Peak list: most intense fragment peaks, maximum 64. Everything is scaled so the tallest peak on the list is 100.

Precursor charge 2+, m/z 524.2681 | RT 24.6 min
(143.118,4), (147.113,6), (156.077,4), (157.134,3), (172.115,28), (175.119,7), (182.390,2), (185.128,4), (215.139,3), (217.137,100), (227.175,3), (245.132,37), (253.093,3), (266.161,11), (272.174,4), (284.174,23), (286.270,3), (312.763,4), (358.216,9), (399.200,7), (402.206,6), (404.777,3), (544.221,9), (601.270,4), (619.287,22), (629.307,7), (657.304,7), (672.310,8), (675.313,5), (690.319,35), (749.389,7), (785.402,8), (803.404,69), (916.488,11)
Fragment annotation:
m/z 147.113: y1
m/z 157.134: internal LA-CO
m/z 185.128: internal LA
m/z 217.137: a2
m/z 227.175: internal IL
m/z 245.132: b2
m/z 253.093: internal DH
m/z 266.161: y2-H2O
m/z 284.174: y2
m/z 358.216: b3
m/z 399.200: y3
m/z 402.206: y7²⁺
m/z 601.270: y5-H2O
m/z 619.287: y5
m/z 672.310: y6-H2O
m/z 690.319: y6
m/z 785.402: y7-H2O
m/z 803.404: y7
m/z 916.488: y8
Candidates, best first:
1. MILAGYDHK - confident
Calculated monoisotopic mass: 1046.5219 Da
Mass error: -0.2 ppm
Intensity explained: 79%

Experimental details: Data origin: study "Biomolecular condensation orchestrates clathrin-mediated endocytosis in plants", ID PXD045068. Material from Arabidopsis thaliana was analysed. Experimental condition: strain: PSB-D; material: cell suspension culture. Digest: trypsin. Instrument for these spectra: Q Exactive.